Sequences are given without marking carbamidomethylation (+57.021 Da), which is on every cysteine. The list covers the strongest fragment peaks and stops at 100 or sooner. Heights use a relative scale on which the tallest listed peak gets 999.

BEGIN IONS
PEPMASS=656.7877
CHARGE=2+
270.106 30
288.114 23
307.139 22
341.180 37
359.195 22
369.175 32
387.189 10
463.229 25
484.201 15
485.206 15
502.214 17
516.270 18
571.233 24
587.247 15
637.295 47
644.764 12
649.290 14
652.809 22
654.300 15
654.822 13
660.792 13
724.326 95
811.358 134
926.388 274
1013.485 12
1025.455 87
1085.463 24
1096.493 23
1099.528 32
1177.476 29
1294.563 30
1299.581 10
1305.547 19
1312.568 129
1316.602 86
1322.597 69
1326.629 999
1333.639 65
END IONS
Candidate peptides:
1) ESAVDSSSSGVCK	firm, 99%
Mods: only the fixed ones
Calculated mass: 1311.5613 Da
Intensity explained: 39%
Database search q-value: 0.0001
Neutral mass: 1311.561 Da
Annotation:
y2 307.14
y4 463.23
y6 637.30
y7 724.33
y8 811.36
y9 926.39
y10 1025.46
y11 1096.49
b3 288.11
b4 387.19
b5 502.21
b3-H2O 270.11
b4-H2O 369.18
b5-H2O 484.20
b6-H2O 571.23
p 1312.57

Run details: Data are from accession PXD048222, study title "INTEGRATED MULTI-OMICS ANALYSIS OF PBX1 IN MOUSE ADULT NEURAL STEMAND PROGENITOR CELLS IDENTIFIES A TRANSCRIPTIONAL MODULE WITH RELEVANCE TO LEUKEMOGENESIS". Sample: Mus musculus. The proteins were cleaved with trypsin. Acquisition instrument: timsTOF Pro 2. The peak lists were processed by MaxQuant, which moves fragments of known charge to their 1+ m/z.